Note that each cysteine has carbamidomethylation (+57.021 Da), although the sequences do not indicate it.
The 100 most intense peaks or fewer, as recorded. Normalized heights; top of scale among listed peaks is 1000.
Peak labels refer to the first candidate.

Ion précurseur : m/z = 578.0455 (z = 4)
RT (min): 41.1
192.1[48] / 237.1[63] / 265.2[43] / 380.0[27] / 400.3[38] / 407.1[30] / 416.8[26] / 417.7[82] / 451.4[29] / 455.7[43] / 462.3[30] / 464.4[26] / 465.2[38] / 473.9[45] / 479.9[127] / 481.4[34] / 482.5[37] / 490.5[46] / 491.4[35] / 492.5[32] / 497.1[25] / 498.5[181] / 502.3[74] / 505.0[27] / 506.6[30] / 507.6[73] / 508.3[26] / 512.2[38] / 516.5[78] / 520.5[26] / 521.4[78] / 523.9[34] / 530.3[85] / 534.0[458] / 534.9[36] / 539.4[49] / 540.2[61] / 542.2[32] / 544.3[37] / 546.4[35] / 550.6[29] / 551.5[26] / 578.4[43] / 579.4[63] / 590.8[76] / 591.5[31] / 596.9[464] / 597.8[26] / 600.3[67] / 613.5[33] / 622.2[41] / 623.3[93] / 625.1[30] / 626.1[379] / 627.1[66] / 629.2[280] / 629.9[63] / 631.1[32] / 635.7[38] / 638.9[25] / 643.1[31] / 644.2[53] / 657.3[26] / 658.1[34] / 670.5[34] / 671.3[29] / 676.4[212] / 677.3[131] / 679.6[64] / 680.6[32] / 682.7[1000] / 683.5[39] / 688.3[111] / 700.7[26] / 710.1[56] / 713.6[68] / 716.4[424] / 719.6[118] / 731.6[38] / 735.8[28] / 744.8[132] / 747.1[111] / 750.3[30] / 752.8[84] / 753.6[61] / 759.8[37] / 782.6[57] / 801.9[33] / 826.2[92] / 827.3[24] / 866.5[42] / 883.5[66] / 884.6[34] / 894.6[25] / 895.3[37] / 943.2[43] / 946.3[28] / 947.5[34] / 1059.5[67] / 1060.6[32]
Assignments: [(682.7, "y12²⁺ or y18³⁺"), (596.9, "y16³⁺"), (534.0, "y9²⁺"), (716.4, "y19³⁺"), (626.1, "y11²⁺"), (629.2, "y17³⁺"), (676.4, "y6"), (498.5, "y8²⁺ or y13³⁺"), (747.1, "y13²⁺"), (826.2, "y15²⁺"), (530.3, "b9²⁺"), (417.7, "y11³⁺"), (1059.5, "b9"), (237.1, "a2"), (265.2, "b2"), (1060.6, "b9 iso1"), (946.3, "b8")]
Best hit: YTCPHSAEILAAYRPAVHPR (0.99)
Modified residues: only the fixed ones | Formula: C103H157N31O28S | Intensity explained: 51% | Cleavages seen: 10 of 19 | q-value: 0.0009 | Residues the ladder does not order: S6-A7, L10-A11, A12-R14, P15-R20

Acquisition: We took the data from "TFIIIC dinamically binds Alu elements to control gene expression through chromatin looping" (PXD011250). Species: Homo sapiens. Conditions of this sample: extract: chromatin immunoprecipitation, on-bead tryptic digest. Protein cleavage by trypsin. Spectra from LTQ Orbitrap Velos, fragmentation method CID. Fragment tolerance: 0.5 m/z.